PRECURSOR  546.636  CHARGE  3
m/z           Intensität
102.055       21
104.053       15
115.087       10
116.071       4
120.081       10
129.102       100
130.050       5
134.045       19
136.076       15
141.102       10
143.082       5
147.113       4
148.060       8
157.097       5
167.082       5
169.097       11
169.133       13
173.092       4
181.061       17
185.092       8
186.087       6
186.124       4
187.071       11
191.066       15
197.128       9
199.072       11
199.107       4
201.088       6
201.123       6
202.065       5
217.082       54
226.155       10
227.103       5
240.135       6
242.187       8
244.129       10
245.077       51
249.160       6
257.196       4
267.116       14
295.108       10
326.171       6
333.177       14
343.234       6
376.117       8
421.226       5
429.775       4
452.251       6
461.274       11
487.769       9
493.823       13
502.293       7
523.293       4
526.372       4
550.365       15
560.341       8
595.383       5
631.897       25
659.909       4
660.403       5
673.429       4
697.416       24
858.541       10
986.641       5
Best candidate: DEMYLKGKLVKKEG
Match confidence: near certain, 99%
Chemical formula: C73H124N18O22S
Monoisotopic mass: 1636.8858 Da
Share of listed intensity explained: 41%
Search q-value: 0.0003
Order taken from the database: D1-E2, G7-K8, K12-G14
What each peak is: 333.177 = y3; 461.274 = y4; 560.341 = y5; 673.429 = y6; 858.541 = y8; 429.775 = y8^2+; 986.641 = y9; 493.823 = y9^2+; 550.365 = y10^2+; 631.897 = y11^2+; 697.416 = y12^2+; 245.077 = b2; 376.117 = b3; 187.071 = y2-H2O; 217.082 = a2; 102.055 = imm E; 104.053 = imm M; 136.076 = imm Y

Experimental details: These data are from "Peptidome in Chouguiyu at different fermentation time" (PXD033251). Biological source: Siniperca chuatsi. The sample: material: fermented fish (Chouguiyu); treatment: spontaneous fermentation; time: 8 days fermentation; extract: peptide extract (0.01 M HCl, ethanol deproteinised). Take into account that no protease digestion was applied to these peptides. Mass spectrometer: Q Exactive HF. Fragmentation method: HCD.